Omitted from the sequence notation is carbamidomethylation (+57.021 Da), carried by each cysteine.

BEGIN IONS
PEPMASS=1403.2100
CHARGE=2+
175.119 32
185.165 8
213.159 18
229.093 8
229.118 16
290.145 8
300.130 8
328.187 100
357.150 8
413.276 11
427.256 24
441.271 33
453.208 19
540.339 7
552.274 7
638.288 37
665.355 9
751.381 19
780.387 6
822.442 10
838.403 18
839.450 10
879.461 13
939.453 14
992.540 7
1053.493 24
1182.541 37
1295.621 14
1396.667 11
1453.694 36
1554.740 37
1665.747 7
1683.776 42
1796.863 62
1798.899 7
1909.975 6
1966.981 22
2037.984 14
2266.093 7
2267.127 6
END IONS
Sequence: IDVLVNNAGIIETGTIENTSLGQYDR, almost certain
Modified residues: none; Elemental formula: C120H197N33O44; Theoretical neutral mass: 2804.4192 Da; Error: -4.9 ppm; Intensity explained: 93%; Bond coverage: 21 of 25; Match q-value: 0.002
Marked peaks:
175.12 → y1
185.17 → VL-CO internal
213.16 → VL internal
229.09 → NN internal
229.12 → b2
290.15 → y2
300.13 → NNA internal
328.19 → b3
357.15 → NNAG internal
413.28 → a4
427.26 → DVLV internal
441.27 → b4
453.21 → y3
540.34 → b5
638.29 → y5
751.38 → y6
822.44 → b8-NH3
838.40 → y7
879.46 → b9-NH3
939.45 → y8
992.54 → b10-NH3
1053.49 → y9
1182.54 → y10
1295.62 → y11
1396.67 → y12
1453.69 → y13
1554.74 → y14
1683.78 → y15
1796.86 → y16
1966.98 → y18
2037.98 → y19
2266.09 → y21

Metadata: Organisms in this study: Spodoptera frugiperda and Trichoplusia ni. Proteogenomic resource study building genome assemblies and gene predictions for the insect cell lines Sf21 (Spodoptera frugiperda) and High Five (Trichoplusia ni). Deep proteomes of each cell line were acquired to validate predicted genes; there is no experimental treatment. Recorded for this sample: strain: Sf21; material: cells; extract: tryptic peptides, high pH reversed-phase prefractionated; method: MaxQuant Andromeda peak list, HCD FTMS. enzyme=trypsin. Processing: isotope clusters collapsed and converted to charge 1; other peaks left as measured.